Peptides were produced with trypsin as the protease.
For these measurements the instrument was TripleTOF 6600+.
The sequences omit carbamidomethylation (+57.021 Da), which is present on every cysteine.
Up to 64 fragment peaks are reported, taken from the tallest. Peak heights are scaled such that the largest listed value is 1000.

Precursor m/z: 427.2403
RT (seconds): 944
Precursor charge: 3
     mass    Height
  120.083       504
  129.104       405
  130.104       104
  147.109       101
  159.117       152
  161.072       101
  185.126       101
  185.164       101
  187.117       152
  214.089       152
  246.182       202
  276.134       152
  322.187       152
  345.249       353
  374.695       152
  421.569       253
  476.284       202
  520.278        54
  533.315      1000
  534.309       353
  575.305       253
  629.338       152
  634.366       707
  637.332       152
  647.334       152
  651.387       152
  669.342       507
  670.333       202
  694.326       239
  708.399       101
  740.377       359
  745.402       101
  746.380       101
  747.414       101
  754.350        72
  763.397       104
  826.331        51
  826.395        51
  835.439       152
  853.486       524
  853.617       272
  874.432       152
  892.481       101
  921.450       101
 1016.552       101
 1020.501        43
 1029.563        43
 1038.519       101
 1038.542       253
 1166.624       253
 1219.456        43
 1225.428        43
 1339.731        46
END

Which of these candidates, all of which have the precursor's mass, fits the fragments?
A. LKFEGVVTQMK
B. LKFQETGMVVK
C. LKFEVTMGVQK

Candidate B, LKFQETGMVVK. Ion types: b and y; matched: 2 for A, 9 for B and 2 for C.

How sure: 99%
Fragment matches: F immonium = 120.083 | y1-H2O = 129.104 | y2 = 246.182 | int. FQ = 276.134 | y3 = 345.249 | precursor-NH3³⁺ = 421.569 | y4 = 476.284 | y5 = 533.315 | y10-NH3²⁺ = 575.305 | b5-NH3 = 629.338 | y6 = 634.366 | y7-H2O = 745.402 | y7-NH3 = 746.380 | b6 = 747.414 | y7 = 763.397 | y8-NH3 = 874.432 | y9-H2O = 1020.501 | y9 = 1038.519 | y10 = 1166.624